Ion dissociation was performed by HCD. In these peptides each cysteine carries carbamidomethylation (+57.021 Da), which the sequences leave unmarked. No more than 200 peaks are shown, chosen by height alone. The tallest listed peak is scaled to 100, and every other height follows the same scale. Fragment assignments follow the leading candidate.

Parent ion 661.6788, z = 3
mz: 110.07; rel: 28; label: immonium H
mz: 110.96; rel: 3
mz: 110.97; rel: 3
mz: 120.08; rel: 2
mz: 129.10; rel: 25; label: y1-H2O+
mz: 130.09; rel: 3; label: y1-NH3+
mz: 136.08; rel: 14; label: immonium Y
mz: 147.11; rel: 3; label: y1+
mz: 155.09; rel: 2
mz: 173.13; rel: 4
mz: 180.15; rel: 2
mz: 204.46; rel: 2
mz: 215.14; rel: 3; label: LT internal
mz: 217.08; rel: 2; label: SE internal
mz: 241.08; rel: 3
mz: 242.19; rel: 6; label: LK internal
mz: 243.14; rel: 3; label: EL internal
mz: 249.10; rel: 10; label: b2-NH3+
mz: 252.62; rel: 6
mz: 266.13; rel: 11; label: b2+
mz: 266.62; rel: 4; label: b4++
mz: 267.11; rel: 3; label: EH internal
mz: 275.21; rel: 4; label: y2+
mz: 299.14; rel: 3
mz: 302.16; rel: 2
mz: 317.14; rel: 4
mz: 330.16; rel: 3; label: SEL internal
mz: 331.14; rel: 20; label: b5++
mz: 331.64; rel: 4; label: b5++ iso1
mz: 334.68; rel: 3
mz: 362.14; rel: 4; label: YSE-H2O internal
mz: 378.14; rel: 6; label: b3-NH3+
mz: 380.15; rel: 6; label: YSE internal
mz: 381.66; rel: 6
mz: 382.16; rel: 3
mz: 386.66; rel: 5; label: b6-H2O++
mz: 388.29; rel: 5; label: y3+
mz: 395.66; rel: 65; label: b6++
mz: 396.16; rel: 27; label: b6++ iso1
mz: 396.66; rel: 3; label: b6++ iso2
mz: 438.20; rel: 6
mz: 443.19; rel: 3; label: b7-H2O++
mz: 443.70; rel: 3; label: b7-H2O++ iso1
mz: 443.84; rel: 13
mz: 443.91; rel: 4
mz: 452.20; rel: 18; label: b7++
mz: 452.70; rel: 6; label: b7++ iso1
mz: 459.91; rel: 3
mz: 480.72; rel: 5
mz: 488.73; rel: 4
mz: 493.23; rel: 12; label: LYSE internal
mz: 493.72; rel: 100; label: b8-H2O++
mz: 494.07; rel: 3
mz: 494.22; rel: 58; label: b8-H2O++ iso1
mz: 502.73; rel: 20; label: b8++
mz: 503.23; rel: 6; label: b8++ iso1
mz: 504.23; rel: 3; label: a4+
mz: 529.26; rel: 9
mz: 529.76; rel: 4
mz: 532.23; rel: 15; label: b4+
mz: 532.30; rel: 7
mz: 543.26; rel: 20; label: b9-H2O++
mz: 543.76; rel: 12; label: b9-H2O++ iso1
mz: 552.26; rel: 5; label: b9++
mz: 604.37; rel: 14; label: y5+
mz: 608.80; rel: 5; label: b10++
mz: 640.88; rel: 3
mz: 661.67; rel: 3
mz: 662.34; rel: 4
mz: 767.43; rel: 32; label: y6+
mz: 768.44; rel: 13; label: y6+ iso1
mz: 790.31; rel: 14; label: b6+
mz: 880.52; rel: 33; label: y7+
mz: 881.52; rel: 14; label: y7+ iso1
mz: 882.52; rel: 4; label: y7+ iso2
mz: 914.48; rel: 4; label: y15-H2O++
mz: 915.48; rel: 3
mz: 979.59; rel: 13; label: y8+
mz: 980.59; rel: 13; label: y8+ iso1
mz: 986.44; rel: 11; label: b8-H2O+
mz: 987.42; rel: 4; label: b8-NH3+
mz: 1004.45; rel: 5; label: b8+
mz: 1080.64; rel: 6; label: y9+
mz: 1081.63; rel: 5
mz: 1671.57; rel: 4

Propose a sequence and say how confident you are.
HQEHEELTVLYSELKK, very strong

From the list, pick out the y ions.
y1, y2, y3, y5, y6, y7, y8 and y9.

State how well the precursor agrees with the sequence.
theoretical_mz=661.6776; error=+1.8 ppm.

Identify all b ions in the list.
b2, b4, b5, b6, b7, b8, b9 and b10.

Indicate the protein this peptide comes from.
Fc receptor-like protein 3 (FCRL3, Q96P31), residues 682 to 697.